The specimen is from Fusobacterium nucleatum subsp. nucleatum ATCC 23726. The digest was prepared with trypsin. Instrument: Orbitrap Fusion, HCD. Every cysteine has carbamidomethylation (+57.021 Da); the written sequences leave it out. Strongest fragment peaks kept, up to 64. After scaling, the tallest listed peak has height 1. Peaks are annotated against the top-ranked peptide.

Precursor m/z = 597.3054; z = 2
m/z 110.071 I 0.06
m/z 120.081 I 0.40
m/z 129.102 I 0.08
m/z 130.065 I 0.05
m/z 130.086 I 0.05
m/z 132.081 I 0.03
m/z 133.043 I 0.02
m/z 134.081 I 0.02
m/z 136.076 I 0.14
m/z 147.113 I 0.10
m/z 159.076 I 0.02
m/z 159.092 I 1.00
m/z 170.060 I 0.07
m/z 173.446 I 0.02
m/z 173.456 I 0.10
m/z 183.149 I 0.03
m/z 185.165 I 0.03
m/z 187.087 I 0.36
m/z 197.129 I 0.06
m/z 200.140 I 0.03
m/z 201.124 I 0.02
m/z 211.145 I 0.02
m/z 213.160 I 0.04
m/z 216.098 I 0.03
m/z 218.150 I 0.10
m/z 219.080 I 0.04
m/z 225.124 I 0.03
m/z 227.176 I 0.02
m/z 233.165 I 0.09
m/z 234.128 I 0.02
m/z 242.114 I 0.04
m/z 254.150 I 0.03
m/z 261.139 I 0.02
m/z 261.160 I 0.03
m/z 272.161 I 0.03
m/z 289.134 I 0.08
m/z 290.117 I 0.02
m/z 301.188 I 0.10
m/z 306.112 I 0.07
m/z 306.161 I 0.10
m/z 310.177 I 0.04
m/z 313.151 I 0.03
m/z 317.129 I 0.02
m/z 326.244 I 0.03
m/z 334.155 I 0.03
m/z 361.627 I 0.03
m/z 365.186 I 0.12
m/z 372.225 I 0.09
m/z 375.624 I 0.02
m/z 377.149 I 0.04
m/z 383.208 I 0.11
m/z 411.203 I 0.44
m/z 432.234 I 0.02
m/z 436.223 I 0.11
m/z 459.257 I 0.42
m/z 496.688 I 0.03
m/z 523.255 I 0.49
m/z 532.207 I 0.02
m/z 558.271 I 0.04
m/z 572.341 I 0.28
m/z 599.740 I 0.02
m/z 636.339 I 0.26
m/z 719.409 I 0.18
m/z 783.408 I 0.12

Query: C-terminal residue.
K = lysine.

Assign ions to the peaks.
[(159.092, "Imm-W"), (523.255, "y(5)"), (411.203, "b(3)"), (459.257, "y(5)-CH4SO"), (120.081, "Imm-F"), (572.341, "y(6)-CH4SO"), (636.339, "y(6)"), (719.409, "y(7)-CH4SO"), (365.186, "y(3)"), (783.408, "y(7)"), (436.223, "y(4)"), (383.208, "a(3)"), (306.161, "WF-CO internal"), (218.150, "y(2)"), (147.113, "y(1)"), (301.188, "y(3)-CH4SO"), (233.165, "FI-CO internal"), (372.225, "y(4)-CH4SO"), (129.102, "y(1)-H2O"), (306.112, "SAM(ox) internal"), (197.129, "a(2)"), (130.086, "y(1)-NH3"), (377.149, "SAM(ox)A internal"), (219.080, "AM(ox) internal"), (558.271, "b(4)"), (200.140, "y(2)-H2O"), (254.150, "ISA-H2O internal"), (261.160, "FI internal"), (334.155, "WF internal"), (272.161, "ISA internal"), (225.124, "b(2)"), (201.124, "y(2)-NH3"), (159.076, "SA internal"), (290.117, "AM(ox)A internal")]

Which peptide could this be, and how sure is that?
(pyro)-QLWFISAM(ox)AK [high]

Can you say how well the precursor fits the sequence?
The calculated value is m/z 597.3048, and the resulting error is +1.0 ppm.